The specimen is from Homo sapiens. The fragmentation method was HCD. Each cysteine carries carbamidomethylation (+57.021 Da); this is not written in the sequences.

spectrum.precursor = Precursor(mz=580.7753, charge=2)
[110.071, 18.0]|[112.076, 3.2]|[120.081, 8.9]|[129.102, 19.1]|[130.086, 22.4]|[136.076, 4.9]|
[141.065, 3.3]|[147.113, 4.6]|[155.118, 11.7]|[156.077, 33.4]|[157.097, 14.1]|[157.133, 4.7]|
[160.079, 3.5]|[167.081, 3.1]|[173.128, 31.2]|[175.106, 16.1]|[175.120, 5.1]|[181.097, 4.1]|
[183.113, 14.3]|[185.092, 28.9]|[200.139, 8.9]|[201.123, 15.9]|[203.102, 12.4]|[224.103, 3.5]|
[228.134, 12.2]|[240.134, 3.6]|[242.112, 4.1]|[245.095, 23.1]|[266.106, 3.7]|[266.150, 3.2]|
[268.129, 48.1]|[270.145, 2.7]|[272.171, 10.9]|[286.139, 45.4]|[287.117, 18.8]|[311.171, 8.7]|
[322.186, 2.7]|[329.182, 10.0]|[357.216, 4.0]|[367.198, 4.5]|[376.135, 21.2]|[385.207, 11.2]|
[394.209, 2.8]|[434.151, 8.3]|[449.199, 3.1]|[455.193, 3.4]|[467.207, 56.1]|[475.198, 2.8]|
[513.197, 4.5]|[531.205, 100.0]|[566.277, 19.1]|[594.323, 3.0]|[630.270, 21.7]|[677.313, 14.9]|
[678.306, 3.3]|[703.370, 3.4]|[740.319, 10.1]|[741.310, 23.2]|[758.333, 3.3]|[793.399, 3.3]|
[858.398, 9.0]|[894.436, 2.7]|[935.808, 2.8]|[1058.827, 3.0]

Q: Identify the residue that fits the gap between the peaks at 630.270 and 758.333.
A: Subtraction gives 128.063, which matches the residue mass of glutamine (Q) (128.059).

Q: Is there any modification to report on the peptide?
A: Yes. To report: oxidation on M8.

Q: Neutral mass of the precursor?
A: M = (m/z − 1.00728) × 2 = 1159.536 Da.

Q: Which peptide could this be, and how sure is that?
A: TTTVQVPM(+15.99)MH
Probability correct: 0.95
Other candidates: none

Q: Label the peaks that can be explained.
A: imm H at 110.07, y1 at 156.08, int(TV-CO) at 173.13, a2 at 175.11, int(TV-H2O) at 183.11, b2-H2O at 185.09, int(VQ-CO) at 200.14, int(TV) at 201.12, b2 at 203.10, int(VQ) at 228.13, int(PM(+15.99)) at 245.10, b3-H2O at 286.14, y2 at 287.12, int(TVQ-H2O) at 311.17, int(TVQ) at 329.18, int(PM(+15.99)M) at 376.14, b4-H2O at 385.21, y3 at 434.15, y4-CH4SO at 467.21, y4-H2O at 513.20, y4 at 531.21, y5-CH4SO at 566.28, y5 at 630.27, y6-NH3 at 741.31, y6 at 758.33, y7-CH4SO at 793.40